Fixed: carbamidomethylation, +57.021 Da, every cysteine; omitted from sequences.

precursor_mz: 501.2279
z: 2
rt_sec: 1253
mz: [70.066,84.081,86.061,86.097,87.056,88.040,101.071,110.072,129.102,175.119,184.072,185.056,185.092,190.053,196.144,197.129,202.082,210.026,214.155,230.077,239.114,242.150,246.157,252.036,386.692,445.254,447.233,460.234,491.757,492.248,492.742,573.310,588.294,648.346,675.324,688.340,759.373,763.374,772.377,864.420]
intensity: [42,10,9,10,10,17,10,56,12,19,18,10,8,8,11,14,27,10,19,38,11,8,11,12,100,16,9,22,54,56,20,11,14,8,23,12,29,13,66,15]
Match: NDPSQGPMR
Certainty: confident
Formula: C39H64N14O15S; Monoisotopic mass: 1000.4396 Da; Error: +1.6 ppm; Share of listed intensity explained: 46%; Bonds covered: 5 of 8; Source protein: Basement membrane-specific heparan sulfate proteoglycan core protein (WBGene00099475, A0A8R1YA67); Taxon: Pristionchus pacificus; Order not shown by the fragments: N1-D2, G6-M8
Marked peaks: 70.066 P immonium | 87.056 a1 | 88.040 D immonium | 101.071 Q immonium | 175.119 y1 | 185.092 PS internal | 202.082 a2 | 230.077 b2 | 386.692 y7^2 | 460.234 y4 | 588.294 y5 | 675.324 y6 | 772.377 y7
Likely co-fragmented peptide: QLADQAQAR/2 at m/z 500.76, with 242.150 b2 | 246.157 y2 | 445.254 y4 | 573.310 y5 | 688.340 y6 | 759.373 y7

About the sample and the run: The study's record names Caenorhabditis briggsae and Pristionchus pacificus. Conditions of this sample: material: whole animals (gravid adults); genotype: wild type; treatment: IgG control (rabbit IgG); time: adult; extract: immunoprecipitation. For digestion, trypsin was used. Peptides were fragmented with HCD and the spectra were recorded on Q Exactive Plus.